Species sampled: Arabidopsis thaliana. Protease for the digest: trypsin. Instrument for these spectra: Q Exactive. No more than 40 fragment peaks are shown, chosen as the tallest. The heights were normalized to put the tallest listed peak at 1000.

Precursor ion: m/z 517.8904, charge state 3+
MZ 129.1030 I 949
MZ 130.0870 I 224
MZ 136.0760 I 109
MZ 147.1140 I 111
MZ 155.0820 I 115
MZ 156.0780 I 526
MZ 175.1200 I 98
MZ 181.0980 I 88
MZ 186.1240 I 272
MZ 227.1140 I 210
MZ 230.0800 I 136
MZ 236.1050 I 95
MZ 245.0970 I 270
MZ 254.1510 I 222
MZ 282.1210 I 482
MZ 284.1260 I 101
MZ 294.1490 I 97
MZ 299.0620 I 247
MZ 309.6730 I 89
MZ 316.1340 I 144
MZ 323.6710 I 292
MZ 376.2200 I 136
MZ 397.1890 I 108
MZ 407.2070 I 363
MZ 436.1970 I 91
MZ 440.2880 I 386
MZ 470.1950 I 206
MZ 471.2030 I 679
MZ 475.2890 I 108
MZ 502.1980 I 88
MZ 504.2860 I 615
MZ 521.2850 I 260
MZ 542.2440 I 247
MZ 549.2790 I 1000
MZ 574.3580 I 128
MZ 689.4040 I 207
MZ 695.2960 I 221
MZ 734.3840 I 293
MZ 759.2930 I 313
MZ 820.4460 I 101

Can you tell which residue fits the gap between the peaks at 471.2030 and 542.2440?
With a residue mass of 71.0371, alanine (A) matches the gap of 71.0410.

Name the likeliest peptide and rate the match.
SGHPGLPM[Oxidation]GC[Carbamidomethyl]APMSH - confident

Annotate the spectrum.
549.28 b6, 471.20 y4, 156.08 y1, 282.12 b3, 759.29 y7, 323.67 b7 2+, 521.29 a6, 542.24 y5, 695.30 y13-H2O 2+, 470.20 y9-CH4SO 2+, 316.13 PMS internal, 397.19 b8 2+, 236.11 y4 2+, 436.20 b5, 502.20 y9 2+